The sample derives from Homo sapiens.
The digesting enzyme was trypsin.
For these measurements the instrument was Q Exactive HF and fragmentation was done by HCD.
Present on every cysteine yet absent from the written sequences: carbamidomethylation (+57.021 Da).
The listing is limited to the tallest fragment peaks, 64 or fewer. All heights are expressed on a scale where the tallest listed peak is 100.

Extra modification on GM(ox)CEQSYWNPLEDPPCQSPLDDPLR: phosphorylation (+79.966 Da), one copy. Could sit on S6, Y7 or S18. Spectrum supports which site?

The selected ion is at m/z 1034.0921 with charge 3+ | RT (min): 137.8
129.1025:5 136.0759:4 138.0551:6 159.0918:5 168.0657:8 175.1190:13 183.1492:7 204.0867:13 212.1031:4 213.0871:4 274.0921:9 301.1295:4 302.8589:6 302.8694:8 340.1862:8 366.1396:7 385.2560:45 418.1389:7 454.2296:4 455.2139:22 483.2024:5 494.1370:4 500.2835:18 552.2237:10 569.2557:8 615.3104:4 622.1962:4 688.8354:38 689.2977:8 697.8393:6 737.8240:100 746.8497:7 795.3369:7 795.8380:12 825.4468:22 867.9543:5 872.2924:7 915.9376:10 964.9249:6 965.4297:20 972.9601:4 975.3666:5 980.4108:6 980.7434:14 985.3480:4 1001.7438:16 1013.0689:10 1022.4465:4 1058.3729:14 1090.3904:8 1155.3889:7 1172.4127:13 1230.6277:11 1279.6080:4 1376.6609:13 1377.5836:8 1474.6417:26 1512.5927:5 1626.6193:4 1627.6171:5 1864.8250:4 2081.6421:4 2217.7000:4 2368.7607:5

The signal assigned to y12^2 at 737.8240, b8 at 1058.3729 and y12 at 1474.6417 is compatible with S18 and not with Y7. Checked against y12^2 at 737.8240, b8 at 1058.3729 and y12 at 1474.6417: S18 fits, no fit for S6. S18 is the site: GM(ox)CEQSYWNPLEDPPCQS(ph)PLDDPLR.

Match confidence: 99%
Explained peaks:
175.1190 → y1 +R
385.2560 → y3 +PL
500.2835 → y4 +D
615.3104 → y5 +D
825.4468 → y7 +PL
1377.5836 → y11
689.2977 → y11^2
1474.6417 → y12 +P
737.8240 → y12^2
795.3369 → y13^2 +D
964.9249 → y16^2 +PLE
494.1370 → b4
622.1962 → b5 +Q
872.2924 → b7 +SY
1058.3729 → b8 +W
1172.4127 → b9 +N
1626.6193 → b13
1279.6080 → y11-H3PO4
1376.6609 → y12-H3PO4
688.8354 → y12-H3PO4^2
915.9376 → y16-H3PO4^2
972.9601 → y17-H3PO4^2
1155.3889 → b9-NH3
212.1031 → internal-NP
213.0871 → internal-DP
301.1295 → internal-WN
340.1862 → internal-PLE
418.1389 → internal-CEQ
454.2296 → internal-NPLE
455.2139 → internal-PLED
483.2024 → internal-PPCQ
136.0759 → Y immonium
159.0918 → W immonium
795.8380 → y13^2+i
1627.6171 → b13+i